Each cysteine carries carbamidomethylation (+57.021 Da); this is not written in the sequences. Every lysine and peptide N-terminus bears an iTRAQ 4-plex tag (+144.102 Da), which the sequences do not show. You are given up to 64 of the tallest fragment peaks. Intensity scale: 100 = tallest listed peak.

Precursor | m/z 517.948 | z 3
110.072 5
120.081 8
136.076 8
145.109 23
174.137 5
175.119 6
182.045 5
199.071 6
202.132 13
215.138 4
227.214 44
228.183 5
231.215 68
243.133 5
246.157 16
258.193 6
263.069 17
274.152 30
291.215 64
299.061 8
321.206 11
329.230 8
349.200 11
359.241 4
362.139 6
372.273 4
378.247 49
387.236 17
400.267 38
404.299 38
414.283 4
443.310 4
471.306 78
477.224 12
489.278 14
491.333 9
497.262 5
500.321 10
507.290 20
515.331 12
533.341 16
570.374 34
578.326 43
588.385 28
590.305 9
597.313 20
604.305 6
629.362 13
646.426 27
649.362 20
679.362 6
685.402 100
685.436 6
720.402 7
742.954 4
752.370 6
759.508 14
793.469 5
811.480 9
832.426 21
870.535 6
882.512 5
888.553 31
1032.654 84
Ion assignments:
291.215 → y1
378.247 → y2
507.290 → y3
578.326 → y4
649.362 → y5
720.402 → y6
258.193 → b1
329.230 → b2
400.267 → b3
471.306 → b4
570.374 → b5
685.402 → b6
489.278 → y3-18
372.273 → a3
443.310 → a4
263.069 → int. DM[Oxidation]
362.139 → int. VDM[Oxidation]
145.109 → tag ion
Proposed peptide: LAAAVDM[Oxidation]AAAESK
Assignment confidence: secure, 99%
Modified residues: oxidation on M7
Formula: C60[13C]6H114N16[15N]2O22S
Share of listed intensity explained: 44%
Bond coverage: 12 of 12
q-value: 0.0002

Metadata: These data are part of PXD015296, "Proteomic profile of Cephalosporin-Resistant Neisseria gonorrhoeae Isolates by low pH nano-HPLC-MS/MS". The biological material was derived from Neisseria gonorrhoeae. Sample conditions: material: cells; medium: GC agar; time: 20 h growth; extract: whole-cell lysate, tryptic peptides; itraq channels: reference strain ATCC 49226 (114) and three cephalosporin-resistant clinical isolates (115, 116, 117). Peptides were generated by digestion with trypsin. Instrument of acquisition: Q Exactive.